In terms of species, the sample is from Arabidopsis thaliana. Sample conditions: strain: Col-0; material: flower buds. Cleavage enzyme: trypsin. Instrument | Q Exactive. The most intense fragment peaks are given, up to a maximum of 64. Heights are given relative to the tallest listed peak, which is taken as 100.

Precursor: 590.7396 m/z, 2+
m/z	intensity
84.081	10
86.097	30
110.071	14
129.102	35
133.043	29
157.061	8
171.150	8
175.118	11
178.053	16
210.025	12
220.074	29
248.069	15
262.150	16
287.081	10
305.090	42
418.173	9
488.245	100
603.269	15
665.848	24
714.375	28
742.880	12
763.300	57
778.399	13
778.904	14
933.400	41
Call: C(cam)SGLC(cam)DPESR 0.99
Modifications: carbamidomethylation on C1 and carbamidomethylation on C5
Formula: C44H73N15O19S2
Monoisotopic mass: 1179.4649 Da
Error: -0.2 ppm
Bonds covered: 7 of 9
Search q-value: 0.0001
Precursor neutral mass: 1179.465 Da
Matched peaks: 86.097 [immonium L/I], 133.043 [a(1)], 175.118 [y(1)], 220.074 [a(2)], 248.069 [b(2)], 262.150 [y(2)], 287.081 [b(3)-H2O], 305.090 [b(3)], 418.173 [b(4)], 488.245 [y(4)], 603.269 [y(5)], 763.300 [y(6)], 933.400 [y(8)]